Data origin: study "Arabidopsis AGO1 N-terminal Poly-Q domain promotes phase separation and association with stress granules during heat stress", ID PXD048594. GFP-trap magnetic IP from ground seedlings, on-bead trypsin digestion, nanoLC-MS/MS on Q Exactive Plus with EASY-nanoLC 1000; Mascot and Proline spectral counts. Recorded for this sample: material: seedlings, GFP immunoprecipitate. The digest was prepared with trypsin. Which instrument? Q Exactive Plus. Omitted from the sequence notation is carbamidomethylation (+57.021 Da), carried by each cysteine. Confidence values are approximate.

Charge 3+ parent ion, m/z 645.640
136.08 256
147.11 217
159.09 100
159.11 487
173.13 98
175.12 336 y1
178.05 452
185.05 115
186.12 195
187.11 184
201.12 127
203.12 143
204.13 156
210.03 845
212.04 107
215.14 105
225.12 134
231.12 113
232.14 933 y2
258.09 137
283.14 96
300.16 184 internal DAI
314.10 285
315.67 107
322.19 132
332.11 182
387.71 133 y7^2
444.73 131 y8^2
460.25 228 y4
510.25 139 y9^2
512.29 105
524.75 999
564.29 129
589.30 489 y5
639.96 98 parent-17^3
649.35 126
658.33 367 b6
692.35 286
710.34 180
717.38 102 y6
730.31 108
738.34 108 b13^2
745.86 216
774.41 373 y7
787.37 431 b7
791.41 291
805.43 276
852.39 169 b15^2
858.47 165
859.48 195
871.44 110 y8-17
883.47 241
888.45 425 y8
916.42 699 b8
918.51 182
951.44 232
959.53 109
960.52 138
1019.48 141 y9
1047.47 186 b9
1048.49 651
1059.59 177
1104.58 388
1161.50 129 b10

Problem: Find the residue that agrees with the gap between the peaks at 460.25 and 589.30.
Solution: A difference of 129.05 is observed; it matches glutamate (E), residue mass 129.04.

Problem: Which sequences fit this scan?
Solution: AMRDAIEEMNGKELDGR
Reliability: very high
Alternative assignments: -